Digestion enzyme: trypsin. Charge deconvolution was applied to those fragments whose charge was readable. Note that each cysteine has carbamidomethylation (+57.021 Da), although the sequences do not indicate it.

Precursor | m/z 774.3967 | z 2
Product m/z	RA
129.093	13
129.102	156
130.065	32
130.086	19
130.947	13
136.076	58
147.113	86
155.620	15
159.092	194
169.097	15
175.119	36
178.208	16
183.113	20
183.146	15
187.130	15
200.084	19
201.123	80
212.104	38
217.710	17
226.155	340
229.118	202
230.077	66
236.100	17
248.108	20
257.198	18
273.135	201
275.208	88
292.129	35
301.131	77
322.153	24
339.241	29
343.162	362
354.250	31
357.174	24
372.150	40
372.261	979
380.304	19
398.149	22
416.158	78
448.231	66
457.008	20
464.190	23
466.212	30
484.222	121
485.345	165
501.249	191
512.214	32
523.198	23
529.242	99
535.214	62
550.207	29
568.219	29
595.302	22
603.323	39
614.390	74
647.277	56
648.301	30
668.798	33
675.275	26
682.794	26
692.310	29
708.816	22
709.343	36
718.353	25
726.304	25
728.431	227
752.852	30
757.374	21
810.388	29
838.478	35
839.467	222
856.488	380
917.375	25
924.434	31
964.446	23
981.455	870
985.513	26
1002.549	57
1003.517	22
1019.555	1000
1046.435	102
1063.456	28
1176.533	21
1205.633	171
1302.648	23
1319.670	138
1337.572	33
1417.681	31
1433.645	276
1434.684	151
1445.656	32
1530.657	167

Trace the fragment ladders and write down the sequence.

Given a precursor m/z of 774.3967 and a charge of 2+, the neutral mass equals 1546.779 Da.

With water plus a proton (19.018) as the starting point, the y ladder from the C-terminus reads:
y1 147.113: +128.095 = K
y2 275.208: +128.095 = K
y3 372.261: +97.053 = P
y4 485.345: +113.084 = L/I
y5 614.390: +129.045 = E
y6 728.431: +114.041 = N
y7 856.488: +128.057 = Q
y8 1019.555: +163.067 = Y
y9 1205.633: +186.078 = W
y10 1319.670: +114.037 = N
Intact peptide (MH+) less the final y ion: 228.12 = a mass that would fit D + L/I, or E + V

b fragments, read from the N-terminus, starting with one proton (1.007):
b2 229.118: +228.111 = a mass that would fit D + L/I, or E + V, or M + P
b3 343.162: +114.044 = N
b4 529.242: +186.080 = W
b5 692.310: +163.068 = Y
b 1063.456: +371.146 = an open gap
b 1176.533: +113.077 = L/I
(MH+ - H2O) less the final b ion: 353.24 = an open gap

Together the steps give [gap 228.111]NWYQNELPKK, with each open stretch written as its mass. Leu and Ile weigh the same, so both are written L.

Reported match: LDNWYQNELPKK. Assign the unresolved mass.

228.111 = LD (calculated 228.111)
Total: 1546.778 Da calculated, 1546.779 Da from the precursor.

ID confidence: secure
Peaks accounted for: 1019.555: y8, 372.261: y3, 856.488: y7, 343.162: b3, 226.155: internal PK, 728.431: y6, 839.467: y7-17, 229.118: b2, 273.135: internal NW-28, 159.092: imm. W, 501.249: a4, 1205.633: y9, 485.345: y4, 129.102: y1-18, 1319.670: y10, 1046.435: b8-17, 529.242: b4, 275.208: y2, 147.113: y1, 201.123: a2, 416.158: internal DNW, 301.131: internal NW, 614.390: y5, 230.077: internal DN, 535.214: internal YQNE, 136.076: imm. Y, 372.150: internal QNE, 603.323: y9^2, 709.343: y11-17^2, 292.129: internal YQ, 838.478: y7-18, 512.214: b4-17, 1417.681: y11-17, 354.250: y3-18, 692.310: b5, 339.241: internal LPK, 1063.456: b8, 675.275: b5-17, 917.375: b7-17, 357.174: internal NEL, 464.190: internal NWY, 1302.648: y10-17, 1176.533: b9, 130.086: y1-17, 257.198: y2-18